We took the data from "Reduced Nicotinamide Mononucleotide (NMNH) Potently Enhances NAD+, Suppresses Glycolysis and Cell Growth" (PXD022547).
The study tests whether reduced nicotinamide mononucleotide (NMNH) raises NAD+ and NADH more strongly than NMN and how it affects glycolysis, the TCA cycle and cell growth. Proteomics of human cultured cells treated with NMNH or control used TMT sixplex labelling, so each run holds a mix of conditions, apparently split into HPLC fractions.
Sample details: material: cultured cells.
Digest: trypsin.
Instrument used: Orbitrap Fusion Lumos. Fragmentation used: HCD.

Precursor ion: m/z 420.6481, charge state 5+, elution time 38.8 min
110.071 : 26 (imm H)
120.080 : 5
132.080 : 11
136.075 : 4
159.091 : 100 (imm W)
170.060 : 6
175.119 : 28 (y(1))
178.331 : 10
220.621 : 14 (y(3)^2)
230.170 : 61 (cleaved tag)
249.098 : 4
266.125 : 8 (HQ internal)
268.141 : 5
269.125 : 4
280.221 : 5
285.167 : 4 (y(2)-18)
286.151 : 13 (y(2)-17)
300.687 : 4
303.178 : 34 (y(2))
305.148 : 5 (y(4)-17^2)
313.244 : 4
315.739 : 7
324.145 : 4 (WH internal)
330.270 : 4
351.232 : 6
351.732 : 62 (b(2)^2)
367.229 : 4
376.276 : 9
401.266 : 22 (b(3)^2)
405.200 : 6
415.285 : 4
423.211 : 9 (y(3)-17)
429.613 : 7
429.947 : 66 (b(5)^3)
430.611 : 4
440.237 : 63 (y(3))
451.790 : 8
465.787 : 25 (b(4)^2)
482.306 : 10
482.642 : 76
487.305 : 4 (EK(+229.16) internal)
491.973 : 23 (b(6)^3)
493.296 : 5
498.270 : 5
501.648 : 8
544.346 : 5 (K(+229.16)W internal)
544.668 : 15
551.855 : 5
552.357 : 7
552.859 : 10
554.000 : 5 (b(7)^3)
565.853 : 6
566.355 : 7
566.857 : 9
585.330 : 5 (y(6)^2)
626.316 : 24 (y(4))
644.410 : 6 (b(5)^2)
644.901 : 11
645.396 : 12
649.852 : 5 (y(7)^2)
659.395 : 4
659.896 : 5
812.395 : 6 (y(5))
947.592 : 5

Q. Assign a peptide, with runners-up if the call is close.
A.
  (+229.16)-K(+229.16)DVEK(+229.16)WWHQR, firm, 99%

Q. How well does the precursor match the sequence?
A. We calculate m/z 420.6482, so the error is -0.2 ppm.

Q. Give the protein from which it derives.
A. Leucine--tRNA ligase, mitochondrial (LARS2, Q15031), residues 57 to 66.